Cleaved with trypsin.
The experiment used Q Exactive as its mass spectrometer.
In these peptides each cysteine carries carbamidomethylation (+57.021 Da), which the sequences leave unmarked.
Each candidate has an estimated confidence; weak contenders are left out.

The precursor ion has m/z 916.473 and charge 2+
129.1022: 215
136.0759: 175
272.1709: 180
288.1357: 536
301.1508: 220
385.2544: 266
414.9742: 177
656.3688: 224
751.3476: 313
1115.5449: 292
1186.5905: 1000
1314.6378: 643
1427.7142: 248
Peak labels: y2 at 272.1709 | b3-H2O at 288.1357 | y3 at 385.2544 | y6 at 656.3688 | y10 at 1115.5449 | y11 at 1186.5905 | y12 at 1314.6378 | y13 at 1427.7142
ID: GFTVLQACEVAGVDIPR - 90%
Modified residues: only the fixed ones
Explained intensity: 75%
Bond coverage: 7 of 16
Neutral mass: 1830.931 Da